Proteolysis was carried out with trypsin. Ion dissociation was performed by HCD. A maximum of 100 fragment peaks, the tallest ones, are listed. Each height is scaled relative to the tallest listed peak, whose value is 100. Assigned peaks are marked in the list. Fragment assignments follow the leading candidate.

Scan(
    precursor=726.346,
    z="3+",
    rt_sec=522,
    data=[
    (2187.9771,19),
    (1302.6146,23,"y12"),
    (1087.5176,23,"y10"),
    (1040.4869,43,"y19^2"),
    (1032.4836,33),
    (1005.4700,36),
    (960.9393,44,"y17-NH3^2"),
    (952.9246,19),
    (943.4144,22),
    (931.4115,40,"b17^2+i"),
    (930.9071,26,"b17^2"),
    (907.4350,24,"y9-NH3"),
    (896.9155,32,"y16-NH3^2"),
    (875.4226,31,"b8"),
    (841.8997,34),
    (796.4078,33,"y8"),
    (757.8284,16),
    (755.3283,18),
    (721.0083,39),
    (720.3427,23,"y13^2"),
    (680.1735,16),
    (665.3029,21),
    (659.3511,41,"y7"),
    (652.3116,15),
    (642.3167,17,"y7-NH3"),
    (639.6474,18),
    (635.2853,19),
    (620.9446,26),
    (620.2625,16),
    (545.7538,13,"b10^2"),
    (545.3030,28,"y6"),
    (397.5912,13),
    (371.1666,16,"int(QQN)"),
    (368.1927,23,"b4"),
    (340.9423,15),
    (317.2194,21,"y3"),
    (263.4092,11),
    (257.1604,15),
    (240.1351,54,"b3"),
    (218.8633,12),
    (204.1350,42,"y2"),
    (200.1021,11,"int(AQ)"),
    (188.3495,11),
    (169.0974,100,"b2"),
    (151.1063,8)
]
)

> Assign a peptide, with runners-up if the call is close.
PAAQQNQHSQYQHNGGNLGK
Assignment confidence: very strong

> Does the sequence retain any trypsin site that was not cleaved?
Missed cleavages: none.